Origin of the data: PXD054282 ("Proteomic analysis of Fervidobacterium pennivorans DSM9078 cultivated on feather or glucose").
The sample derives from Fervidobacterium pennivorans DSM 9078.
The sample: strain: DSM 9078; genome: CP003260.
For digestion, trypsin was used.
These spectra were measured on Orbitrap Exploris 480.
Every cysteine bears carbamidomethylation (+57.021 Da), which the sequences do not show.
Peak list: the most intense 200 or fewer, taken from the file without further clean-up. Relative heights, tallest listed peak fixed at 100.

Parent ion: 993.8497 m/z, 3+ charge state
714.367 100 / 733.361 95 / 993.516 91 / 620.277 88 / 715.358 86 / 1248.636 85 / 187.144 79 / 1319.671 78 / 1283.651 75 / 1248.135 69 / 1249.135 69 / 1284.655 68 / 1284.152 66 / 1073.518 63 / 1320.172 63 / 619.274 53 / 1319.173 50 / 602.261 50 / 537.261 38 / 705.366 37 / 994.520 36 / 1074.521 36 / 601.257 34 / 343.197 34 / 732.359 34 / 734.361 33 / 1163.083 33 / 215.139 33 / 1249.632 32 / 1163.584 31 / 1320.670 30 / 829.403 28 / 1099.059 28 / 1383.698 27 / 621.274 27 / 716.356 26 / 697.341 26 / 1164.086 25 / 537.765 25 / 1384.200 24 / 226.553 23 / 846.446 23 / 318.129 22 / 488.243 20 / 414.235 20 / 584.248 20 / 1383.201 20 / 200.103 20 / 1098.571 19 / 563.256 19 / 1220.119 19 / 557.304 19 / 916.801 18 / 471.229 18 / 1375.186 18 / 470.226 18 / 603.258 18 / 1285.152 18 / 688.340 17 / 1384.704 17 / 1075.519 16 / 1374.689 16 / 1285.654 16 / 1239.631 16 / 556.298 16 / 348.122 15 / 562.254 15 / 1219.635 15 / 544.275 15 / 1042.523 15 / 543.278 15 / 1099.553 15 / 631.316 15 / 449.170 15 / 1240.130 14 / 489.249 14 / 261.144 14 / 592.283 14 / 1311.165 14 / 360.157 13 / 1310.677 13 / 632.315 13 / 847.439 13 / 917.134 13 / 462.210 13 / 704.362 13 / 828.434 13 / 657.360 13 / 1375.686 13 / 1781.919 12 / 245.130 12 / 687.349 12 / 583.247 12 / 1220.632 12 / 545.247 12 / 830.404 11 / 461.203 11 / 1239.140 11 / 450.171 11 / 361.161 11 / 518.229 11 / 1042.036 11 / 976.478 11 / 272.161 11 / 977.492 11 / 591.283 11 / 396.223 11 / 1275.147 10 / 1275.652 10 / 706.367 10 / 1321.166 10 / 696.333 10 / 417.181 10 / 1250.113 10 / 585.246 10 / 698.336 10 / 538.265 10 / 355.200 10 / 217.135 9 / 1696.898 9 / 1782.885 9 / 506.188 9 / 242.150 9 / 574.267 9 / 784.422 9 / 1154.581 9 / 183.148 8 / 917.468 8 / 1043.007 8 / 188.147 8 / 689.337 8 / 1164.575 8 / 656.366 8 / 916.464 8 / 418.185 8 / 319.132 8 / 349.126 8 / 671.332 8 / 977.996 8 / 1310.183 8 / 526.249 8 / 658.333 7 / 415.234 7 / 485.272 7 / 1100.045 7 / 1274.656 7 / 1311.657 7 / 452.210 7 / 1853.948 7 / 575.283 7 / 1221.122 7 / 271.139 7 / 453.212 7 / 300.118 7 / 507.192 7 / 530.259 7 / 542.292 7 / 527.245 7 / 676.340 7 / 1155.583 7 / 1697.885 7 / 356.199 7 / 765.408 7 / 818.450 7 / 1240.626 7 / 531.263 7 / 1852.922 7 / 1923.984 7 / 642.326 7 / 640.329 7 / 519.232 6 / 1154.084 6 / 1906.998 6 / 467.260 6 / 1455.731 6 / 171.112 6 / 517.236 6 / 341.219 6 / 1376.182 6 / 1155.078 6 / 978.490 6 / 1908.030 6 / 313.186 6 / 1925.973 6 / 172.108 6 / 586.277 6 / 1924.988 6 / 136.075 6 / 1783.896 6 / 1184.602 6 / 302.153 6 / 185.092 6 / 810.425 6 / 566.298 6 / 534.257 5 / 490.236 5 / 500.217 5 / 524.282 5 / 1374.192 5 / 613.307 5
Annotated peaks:
341.219  y3 +PPK
171.112  y3^2+
657.360  y5 +CR
714.367  y6 +G
829.403  y7 +N[+0.9840]
976.478  y8 +F
1073.518  y9 +P
537.261  y9^2+
1283.651  y11 +PI
642.326  y11^2+
1455.731  y13 +AT
1042.036  y18^2+
1098.571  y19^2+ +I
1163.083  y20^2+ +E
1219.635  y21^2+ +L
1248.135  y22^2+ +G
1319.173  y24^2+ +AA
1383.201  y25^2+ +Q
215.139  b2 +TL
343.197  b3 +Q
414.235  b4 +A
485.272  b5 +A
542.292  b6 +G
784.422  b8 +LE
1696.898  b16
1906.998  b18 +PI
640.329  y5-NH3
697.341  y6-NH3
1154.084  y20-H2O^2+
1239.140  y22-H2O^2+
1274.656  y23-H2O^2+
1310.183  y24-H2O^2+
1310.677  y24-NH3^2+
1374.192  y25-H2O^2+
1374.689  y25-NH3^2+
396.223  b4-H2O
467.260  b5-H2O
524.282  b6-H2O
187.144  a2
200.103  int(AAG)
242.150  int(AGL)
271.139  int(QAA)
313.186  int(LQA)
360.157  int(PFN[+0.9840])
188.147  a2 iso1
415.234  b4 iso1
537.765  y9^2+ iso1
538.265  y9^2+ iso2
830.404  y7 iso1
1074.521  y9 iso1
1075.519  y9 iso2
1154.581  y20-H2O^2+ iso1
1155.078  y20-H2O^2+ iso2
1155.583  y20-H2O^2+ iso3
1163.584  y20^2+ iso1
1164.086  y20^2+ iso2
1239.631  y22-H2O^2+ iso1
1240.130  y22-H2O^2+ iso2
1240.626  y22-H2O^2+ iso3
1248.636  y22^2+ iso1
1249.135  y22^2+ iso2
1249.632  y22^2+ iso3
1275.147  y23-H2O^2+ iso1
1275.652  y23-H2O^2+ iso2
1284.655  y11 iso1
1285.654  y11 iso2
1319.671  y24^2+ iso1
1320.172  y24^2+ iso2
1320.670  y24^2+ iso3
1375.186  y25-NH3^2+ iso1
1375.686  y25-NH3^2+ iso2
1376.182  y25-NH3^2+ iso3
1383.698  y25^2+ iso1
1384.200  y25^2+ iso2
1384.704  y25^2+ iso3
Interpretation: TLQAAGLEIENIRDATPIPFN[+0.9840]GCRPPK (confidence 90%)
PTMs: deamidation on N21; Chemical formula: C130H211N37O41S; Precursor error: -0.4 ppm; Matched intensity: 47%; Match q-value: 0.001; Organism: Fervidobacterium pennivorans; Measured neutral mass: 2978.527 Da; Order not fixed by the main ion series: T1-L2, E10-D14, A15-T16, P17-I18, C23-R24, P25-K27